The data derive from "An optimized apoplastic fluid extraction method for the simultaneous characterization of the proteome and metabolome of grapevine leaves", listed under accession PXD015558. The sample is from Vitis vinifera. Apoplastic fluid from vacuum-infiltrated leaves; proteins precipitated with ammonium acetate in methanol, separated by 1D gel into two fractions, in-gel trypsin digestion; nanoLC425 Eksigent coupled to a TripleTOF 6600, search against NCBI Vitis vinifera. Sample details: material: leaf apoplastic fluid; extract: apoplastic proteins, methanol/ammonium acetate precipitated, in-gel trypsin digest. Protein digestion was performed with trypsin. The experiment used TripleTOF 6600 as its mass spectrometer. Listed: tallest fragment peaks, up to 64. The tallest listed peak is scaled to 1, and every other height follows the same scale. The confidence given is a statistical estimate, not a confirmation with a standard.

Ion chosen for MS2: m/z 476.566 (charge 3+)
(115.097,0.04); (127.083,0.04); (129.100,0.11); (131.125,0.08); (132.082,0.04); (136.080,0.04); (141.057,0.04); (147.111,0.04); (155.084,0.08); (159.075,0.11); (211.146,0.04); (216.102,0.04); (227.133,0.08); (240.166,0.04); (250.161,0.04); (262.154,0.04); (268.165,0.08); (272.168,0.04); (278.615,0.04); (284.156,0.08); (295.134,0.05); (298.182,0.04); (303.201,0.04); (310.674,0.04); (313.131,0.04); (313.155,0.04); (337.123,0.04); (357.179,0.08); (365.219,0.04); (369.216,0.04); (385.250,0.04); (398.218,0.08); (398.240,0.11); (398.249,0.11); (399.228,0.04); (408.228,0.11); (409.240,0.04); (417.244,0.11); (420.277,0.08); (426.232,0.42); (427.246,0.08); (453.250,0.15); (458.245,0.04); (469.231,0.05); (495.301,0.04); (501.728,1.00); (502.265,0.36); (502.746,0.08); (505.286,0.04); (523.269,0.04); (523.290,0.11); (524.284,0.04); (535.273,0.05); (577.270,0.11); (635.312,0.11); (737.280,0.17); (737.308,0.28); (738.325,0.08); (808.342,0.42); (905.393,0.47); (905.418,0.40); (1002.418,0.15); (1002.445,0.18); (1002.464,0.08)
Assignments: 147.11 [y1 +K], 303.20 [y3 +GV], 417.24 [y4 +N], 577.27 [y5 +C(+57.02)], 737.31 [y6 +C(+57.02)], 808.34 [y7 +A], 905.39 [y8 +P], 1002.45 [y9 +P], 501.73 [y9^2], 635.31 [y12^2 +GPL], 159.08 [b2 +SA], 216.10 [b3 +G], 313.16 [b4 +P], 426.23 [b5 +L], 523.29 [b6 +P], 129.10 [y1-H2O], 399.23 [y4-H2O], 295.13 [b4-H2O], 408.23 [b5-H2O], 505.29 [b6-H2O], 398.24 [a5], 127.08 [int. GP-CO], 155.08 [int. GP], 211.15 [int. PL], 268.17 [int. GPL], 365.22 [int. GPLP], 524.28 [b6+i]
Likeliest peptide: SAGPLPPAC(+57.02)C(+57.02)NGVK 0.99
Modified residues: carbamidomethylation on C9 and carbamidomethylation on C10
Chemical formula: C59H98N18O19S2
Calculated monoisotopic mass: 1426.6697 Da
Intensity explained: 59%
Backbone bonds with an ion: 11 of 13
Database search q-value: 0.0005
Measured neutral mass: 1426.676 Da
Residues whose order the peaks leave open: S1-A2, G12-V13